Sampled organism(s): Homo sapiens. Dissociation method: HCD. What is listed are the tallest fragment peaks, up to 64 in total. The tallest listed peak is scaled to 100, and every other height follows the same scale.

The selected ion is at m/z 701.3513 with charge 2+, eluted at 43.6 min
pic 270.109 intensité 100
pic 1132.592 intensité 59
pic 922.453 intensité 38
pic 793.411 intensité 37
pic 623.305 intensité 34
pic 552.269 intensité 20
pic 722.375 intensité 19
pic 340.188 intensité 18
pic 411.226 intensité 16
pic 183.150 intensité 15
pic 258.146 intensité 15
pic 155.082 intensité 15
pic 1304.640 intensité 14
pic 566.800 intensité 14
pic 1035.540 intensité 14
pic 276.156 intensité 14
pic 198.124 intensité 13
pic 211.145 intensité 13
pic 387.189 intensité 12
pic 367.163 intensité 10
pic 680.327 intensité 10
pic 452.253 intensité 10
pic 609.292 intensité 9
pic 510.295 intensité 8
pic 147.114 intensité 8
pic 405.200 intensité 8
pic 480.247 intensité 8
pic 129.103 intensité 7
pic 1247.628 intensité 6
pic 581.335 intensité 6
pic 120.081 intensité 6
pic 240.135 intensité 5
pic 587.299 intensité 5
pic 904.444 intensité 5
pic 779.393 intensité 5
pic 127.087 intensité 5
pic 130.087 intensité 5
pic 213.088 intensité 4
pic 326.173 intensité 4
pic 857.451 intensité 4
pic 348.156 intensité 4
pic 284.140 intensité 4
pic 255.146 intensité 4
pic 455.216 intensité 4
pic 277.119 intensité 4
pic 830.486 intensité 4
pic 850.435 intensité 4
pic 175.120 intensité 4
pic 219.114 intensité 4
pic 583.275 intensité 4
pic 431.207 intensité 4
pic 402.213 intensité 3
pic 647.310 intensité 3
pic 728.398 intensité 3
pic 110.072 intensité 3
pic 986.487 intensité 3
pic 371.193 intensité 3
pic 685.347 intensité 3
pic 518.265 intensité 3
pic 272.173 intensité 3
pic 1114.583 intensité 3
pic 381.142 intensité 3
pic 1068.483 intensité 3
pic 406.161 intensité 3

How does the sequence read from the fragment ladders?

A neutral mass of 1400.688 Da follows from the precursor at m/z 701.3513 with charge 2+.

y ladder from the C-terminus, baseline water + proton = 19.018:
y1 147.114: +128.096 = K
y2 276.156: +129.042 = E
y3 405.200: +129.044 = E
y4 552.269: +147.069 = F
y5 623.305: +71.036 = A
y6 722.375: +99.070 = V
y7 793.411: +71.036 = A
y8 922.453: +129.042 = E
y9 1035.540: +113.087 = L/I
y10 1132.592: +97.052 = P
y11 1247.628: +115.036 = D
y12 1304.640: +57.012 = G
Last y ion to MH+: 97.06 = P

b series (read from the N-terminus; start 1.007, a proton):
b2 155.082: +154.075 = possibly G + P
b3 270.109: +115.027 = D
b4 367.163: +97.054 = P
b5 480.247: +113.084 = L/I
b6 609.292: +129.045 = E
b7 680.327: +71.035 = A
b8 779.393: +99.066 = V
b9 850.435: +71.042 = A

PGDPLEAVAFEEK, calculated mass 1400.682 Da, is the peptide that was matched. The masses do not tell L from I, so that choice is not read from the ladders.

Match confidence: confident
Interpreted peaks: 120.081 [imm. F] | 127.087 [a2+] | 129.103 [y1-H2O+] | 130.087 [y1-NH3+] | 147.114 [y1+] | 155.082 [b2+] | 183.150 [int(PL-CO)] | 211.145 [int(PL)] | 213.088 [int(DP)] | 219.114 [int(AF)] | 258.146 [y2-H2O+] | 270.109 [b3+] | 276.156 [y2+] | 277.119 [int(FE)] | 326.173 [int(DPL)] | 340.188 [int(PLE)] | 348.156 [int(AFE)] | 367.163 [b4+] | 371.193 [int(EAVA)] | 387.189 [y3-H2O+] | 405.200 [y3+] | 406.161 [int(FEE)] | 411.226 [int(PLEA)] | 452.253 [a5+] | 455.216 [int(DPLE)] | 480.247 [b5+] | 510.295 [int(PLEAV)] | 552.269 [y4+] | 566.800 [y10++] | 581.335 [int(PLEAVA)] | 609.292 [b6+] | 623.305 [y5+] | 680.327 [b7+] | 722.375 [y6+] | 779.393 [b8+] | 793.411 [y7+] | 850.435 [b9+] | 904.444 [y8-H2O+] | 922.453 [y8+] | 1035.540 [y9+] | 1114.583 [y10-H2O+] | 1132.592 [y10+] | 1247.628 [y11+] | 1304.640 [y12+]